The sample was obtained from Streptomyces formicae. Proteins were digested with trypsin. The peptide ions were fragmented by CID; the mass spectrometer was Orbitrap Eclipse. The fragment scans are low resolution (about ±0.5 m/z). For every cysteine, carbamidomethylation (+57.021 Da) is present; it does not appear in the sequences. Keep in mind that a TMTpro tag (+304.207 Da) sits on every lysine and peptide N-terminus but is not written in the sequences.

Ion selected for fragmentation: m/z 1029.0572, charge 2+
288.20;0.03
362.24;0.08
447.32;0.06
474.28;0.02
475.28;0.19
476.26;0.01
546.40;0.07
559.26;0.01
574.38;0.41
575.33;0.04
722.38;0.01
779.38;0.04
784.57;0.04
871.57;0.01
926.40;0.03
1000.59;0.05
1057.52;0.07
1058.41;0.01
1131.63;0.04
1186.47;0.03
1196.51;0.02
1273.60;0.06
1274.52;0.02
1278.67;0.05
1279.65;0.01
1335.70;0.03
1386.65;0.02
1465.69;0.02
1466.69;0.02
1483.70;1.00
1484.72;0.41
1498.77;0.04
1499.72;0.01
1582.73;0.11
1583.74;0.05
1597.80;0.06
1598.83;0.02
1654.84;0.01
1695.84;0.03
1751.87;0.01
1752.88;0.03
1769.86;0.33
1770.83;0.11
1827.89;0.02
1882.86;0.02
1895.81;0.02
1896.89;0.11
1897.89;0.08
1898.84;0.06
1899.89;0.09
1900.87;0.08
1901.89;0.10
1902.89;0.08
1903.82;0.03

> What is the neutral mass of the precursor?
2056.100 Da; that is (m/z − 1.00728) times 2.

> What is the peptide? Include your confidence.
1) GLVPLSEMFGYVGDLR (0.99)

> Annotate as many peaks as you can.
1483.70 (y13+) | 1484.72 (y13+ isotope) | 574.38 (b3+) | 1769.86 (b14+) | 475.28 (b2+) | 1582.73 (y14+) | 1770.83 (b14+ isotope) | 362.24 (b1+) | 1057.52 (y9+) | 546.40 (a3+) | 447.32 (a2+) | 1597.80 (b12+) | 1273.60 (y11+) | 1000.59 (b7+) | 1583.74 (y14+ isotope) | 1278.67 (b9+) | 1498.77 (b11+) | 1131.63 (b8+) | 779.38 (y7+) | 575.33 (b3+ isotope) | 784.57 (b5+) | 926.40 (y8+) | 1335.70 (b10+) | 1186.47 (y10+) | 288.20 (y2+) | 1752.88 (b14-NH3+) | 1695.84 (y15+) | 1274.52 (y11+ isotope) | 1465.69 (y13-H2O+) | 1882.86 (b15+) | 1386.65 (y12+) | 1598.83 (b12+ isotope) | 476.26 (b2+ isotope) | 871.57 (b6+) | 1499.72 (b11+ isotope) | 1058.41 (y9+ isotope) | 722.38 (y6+) | 1279.65 (b9+ isotope) | 1654.84 (b13+) | 559.26 (y5+) | 1751.87 (b14-H2O+)

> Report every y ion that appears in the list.
y2, y5, y6, y7, y8, y9, y10, y11, y12, y13, y14 and y15.